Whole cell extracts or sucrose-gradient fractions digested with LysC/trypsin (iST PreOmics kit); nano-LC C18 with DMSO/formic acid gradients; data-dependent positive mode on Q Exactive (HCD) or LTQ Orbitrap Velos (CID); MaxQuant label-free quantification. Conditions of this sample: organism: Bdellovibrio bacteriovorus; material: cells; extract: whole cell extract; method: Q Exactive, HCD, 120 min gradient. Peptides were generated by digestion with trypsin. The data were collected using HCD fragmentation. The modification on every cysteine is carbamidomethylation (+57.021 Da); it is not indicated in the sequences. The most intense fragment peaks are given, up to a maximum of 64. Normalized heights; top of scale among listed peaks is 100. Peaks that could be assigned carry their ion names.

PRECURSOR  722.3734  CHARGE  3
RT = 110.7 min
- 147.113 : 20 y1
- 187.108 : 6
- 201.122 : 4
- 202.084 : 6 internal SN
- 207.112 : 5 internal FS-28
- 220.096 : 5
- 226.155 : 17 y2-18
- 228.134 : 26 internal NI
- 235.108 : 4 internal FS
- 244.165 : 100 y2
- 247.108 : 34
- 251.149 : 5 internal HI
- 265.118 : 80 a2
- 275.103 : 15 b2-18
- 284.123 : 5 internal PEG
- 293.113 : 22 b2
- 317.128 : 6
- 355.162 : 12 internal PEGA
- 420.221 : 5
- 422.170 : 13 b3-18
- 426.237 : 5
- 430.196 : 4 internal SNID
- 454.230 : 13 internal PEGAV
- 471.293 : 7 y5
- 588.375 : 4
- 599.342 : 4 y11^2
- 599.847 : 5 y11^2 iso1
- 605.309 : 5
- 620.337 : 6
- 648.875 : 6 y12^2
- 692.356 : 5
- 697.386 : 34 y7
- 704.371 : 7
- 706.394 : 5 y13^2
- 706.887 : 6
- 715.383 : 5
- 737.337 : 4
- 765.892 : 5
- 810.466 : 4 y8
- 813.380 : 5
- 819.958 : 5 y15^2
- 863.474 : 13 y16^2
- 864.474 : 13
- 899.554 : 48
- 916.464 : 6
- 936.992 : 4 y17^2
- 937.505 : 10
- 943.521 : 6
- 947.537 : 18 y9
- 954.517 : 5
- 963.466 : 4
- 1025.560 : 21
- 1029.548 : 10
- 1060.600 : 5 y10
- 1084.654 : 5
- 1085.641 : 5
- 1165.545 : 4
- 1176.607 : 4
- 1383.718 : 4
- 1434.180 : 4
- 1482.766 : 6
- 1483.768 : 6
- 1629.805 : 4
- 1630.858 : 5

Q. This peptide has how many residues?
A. Length: 19 residues.

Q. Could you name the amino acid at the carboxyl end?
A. The residue is lysine (K).

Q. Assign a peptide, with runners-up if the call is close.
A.
* EYFSNIDVHIHLPEGAVPK - 0.99

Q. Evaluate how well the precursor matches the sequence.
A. Calculated m/z 722.3724 implies an error of +1.4 ppm.

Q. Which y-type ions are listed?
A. y1, y2, y5, y7, y8, y9, y10, y11, y12, y13, y15, y16 and y17.